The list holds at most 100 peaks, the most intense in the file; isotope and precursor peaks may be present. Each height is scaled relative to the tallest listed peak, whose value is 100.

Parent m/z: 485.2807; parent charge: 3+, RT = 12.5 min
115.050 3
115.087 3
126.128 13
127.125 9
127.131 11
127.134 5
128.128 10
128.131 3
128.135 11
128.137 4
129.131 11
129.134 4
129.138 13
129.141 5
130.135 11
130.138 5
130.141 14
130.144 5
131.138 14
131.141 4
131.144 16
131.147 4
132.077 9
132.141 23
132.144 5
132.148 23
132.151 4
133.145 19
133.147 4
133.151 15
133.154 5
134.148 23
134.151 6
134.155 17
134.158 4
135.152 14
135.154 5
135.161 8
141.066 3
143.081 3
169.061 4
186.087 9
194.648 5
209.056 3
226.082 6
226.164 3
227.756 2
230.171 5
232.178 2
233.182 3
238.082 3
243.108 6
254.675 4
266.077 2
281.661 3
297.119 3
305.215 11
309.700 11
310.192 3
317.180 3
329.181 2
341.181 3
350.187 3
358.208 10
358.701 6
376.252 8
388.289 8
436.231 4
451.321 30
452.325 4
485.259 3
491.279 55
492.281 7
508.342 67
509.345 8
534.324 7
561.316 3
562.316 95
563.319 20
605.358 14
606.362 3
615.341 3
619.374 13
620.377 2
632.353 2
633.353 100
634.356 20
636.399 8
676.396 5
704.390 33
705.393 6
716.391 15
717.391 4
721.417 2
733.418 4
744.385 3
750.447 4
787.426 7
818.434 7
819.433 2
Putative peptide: (tmtpro)-ADAAANQGK(tmtpro) 99%
PTMs: a TMTpro tag on the N-terminus and a TMTpro tag on K9
Monoisotopic mass: 1452.8182 Da
Mass error: +1.4 ppm
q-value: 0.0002
Protein match: Ribosome-binding protein 1 (RRBP1, Q9P2E9)
Residues: 590-598
Measured neutral mass: 1452.820 Da
Ions assigned: b4 (633.35) | b3 (562.32) | y2 (508.34) | b2 (491.28) | b5 (704.39) | y1 (451.32) | reporter ion (134.15) | reporter ion (132.14) | reporter ion (132.15) | b3 iso1 (563.32) | b4 iso1 (634.36) | reporter ion (133.15) | reporter ion (134.16) | reporter ion (131.14) | reporter ion (133.15) | a4 (605.36) | reporter ion (130.14) | reporter ion (131.14) | reporter ion (135.15) | y3-NH3 (619.37) | reporter ion (126.13) | reporter ion (129.14) | reporter ion (127.13) | whole tag (305.22) | reporter ion (129.13) | reporter ion (130.14) | reporter ion (128.14) | reporter ion (128.13) | reporter ion (127.13) | internal AN (186.09) | y3 (636.40) | b1 (376.25) | y2 iso1 (509.35) | reporter ion (135.16) | b2 iso1 (492.28) | b6 (818.43) | a3 (534.32) | b5 iso1 (705.39) | reporter ion (134.15) | internal NQ (243.11) | reporter ion (132.14) | reporter ion (135.15) | reporter ion (130.14) | reporter ion (129.14) | a5 (676.40) | reporter ion (133.15) | reporter ion (130.14) | reporter ion (127.13) | reporter ion (133.15) | reporter ion (131.14) | reporter ion (132.15) | y4-NH3 (733.42) | reporter ion (129.13) | y2++ (254.68) | reporter ion (128.14) | reporter ion (131.15) | reporter ion (134.16) | y1 iso1 (452.33) | y4 (750.45) | y1++ (226.16) | y3-NH3++ (310.19) | internal AA-CO (115.09) | b4-H2O (615.34) | reporter ion (128.13) | internal AA (143.08) | a4 iso1 (606.36) | y3-NH3 iso1 (620.38) | b6 iso1 (819.43)

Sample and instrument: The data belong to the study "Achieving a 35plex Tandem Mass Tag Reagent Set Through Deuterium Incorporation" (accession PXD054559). Sample from Homo sapiens. Experimental condition: material: cells. The enzyme used for digestion was trypsin. Precursor fragmentation: HCD.